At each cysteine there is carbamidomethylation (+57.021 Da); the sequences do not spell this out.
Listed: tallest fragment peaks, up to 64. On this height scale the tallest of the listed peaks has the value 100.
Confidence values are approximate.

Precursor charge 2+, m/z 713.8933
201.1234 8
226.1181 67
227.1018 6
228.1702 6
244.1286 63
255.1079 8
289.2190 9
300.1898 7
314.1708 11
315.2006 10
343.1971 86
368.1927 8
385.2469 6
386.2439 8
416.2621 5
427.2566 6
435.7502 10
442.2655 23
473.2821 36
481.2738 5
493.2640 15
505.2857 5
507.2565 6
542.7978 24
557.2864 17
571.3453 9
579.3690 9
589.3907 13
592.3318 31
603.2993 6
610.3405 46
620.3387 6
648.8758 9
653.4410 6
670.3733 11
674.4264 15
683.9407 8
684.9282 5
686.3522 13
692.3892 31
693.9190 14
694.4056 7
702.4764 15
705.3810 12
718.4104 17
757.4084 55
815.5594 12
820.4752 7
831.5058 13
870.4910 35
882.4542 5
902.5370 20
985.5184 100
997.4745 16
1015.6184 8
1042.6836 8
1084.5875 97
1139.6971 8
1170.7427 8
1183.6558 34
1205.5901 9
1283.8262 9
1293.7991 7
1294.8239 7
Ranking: {"[Carbamyl]-SIVVDLFHGQLR": 0.99}
Mods: carbamylation on the N-terminus; Elemental formula: C64H103N19O18; Calculated mass: 1425.7728 Da; Matched intensity: 67%; From protein: Ubiquitin carboxyl-terminal hydrolase 32 (USP32, Q8NFA0); Protein positions: 877-888; Precursor neutral mass: 1425.772 Da
Peaks accounted for: 226.1181 b2-H2O+ | 244.1286 b2+ | 314.1708 internal VVD | 315.2006 a3+ | 343.1971 b3+ | 416.2621 y3+ | 427.2566 internal IVVD | 435.7502 y7++ | 442.2655 b4+ | 473.2821 y4+ | 493.2640 y8++ | 542.7978 y9++ | 557.2864 b5+ | 592.3318 y10++ | 610.3405 y5+ | 648.8758 y11++ | 670.3733 b6+ | 705.3810 p-NH3++ | 757.4084 y6+ | 870.4910 y7+ | 985.5184 y8+ | 1084.5875 y9+ | 1183.6558 y10+

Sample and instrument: Sample: Homo sapiens. Sample conditions: strain: BT-474; material: cultured breast cancer cells; extract: full proteome, hydrophilic strong anion exchange fractionation; fraction: 7. Proteolysis was carried out with trypsin. Ion dissociation was performed by HCD.